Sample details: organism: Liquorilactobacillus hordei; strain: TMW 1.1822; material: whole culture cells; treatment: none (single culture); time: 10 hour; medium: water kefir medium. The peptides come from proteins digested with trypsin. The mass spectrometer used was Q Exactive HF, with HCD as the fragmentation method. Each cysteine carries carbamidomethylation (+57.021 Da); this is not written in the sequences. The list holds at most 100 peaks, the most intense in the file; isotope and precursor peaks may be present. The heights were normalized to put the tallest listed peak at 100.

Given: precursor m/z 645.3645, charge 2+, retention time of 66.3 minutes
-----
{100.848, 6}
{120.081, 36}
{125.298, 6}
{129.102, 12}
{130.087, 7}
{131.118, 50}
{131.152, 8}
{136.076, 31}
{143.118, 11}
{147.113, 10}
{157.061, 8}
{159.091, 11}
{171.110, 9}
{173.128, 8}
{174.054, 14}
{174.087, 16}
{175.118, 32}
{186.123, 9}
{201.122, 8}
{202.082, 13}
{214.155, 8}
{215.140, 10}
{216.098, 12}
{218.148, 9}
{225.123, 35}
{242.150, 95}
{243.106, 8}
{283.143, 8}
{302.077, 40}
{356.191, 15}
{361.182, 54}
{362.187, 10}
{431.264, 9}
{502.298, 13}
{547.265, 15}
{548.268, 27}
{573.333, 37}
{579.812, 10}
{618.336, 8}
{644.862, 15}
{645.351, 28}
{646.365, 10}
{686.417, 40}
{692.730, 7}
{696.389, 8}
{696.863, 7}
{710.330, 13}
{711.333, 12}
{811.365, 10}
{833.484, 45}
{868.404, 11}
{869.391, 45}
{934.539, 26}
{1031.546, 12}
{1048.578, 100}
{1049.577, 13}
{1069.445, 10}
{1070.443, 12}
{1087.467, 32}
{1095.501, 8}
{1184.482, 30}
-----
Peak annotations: y1 at 147.113, y2 at 218.148, y4 at 431.264, y5 at 502.298, y6 at 573.333, y7 at 686.417, y8 at 833.484, y9 at 934.539, y10 at 1048.578, b2 at 242.150, b3 at 356.191, y1-H2O at 129.102, y1-NH3 at 130.087, y2-NH3 at 201.122, y10-NH3 at 1031.546, y11-H2O 2+ at 579.812, b2-NH3 at 225.123, a2 at 214.155, int(NT) at 216.098, int(QN) at 243.106, imm. F at 120.081, y10 isotope at 1049.577
First choice: IQNTFLAANVAK (prob. 99%)
PTMs: none; Monoisotopic mass: 1288.7139 Da; Intensity explained: 46%; Cleavages seen: 9 of 11; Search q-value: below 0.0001; Observed mass: 1288.714 Da; Stretches of unproven order: I1-Q2, N9-V10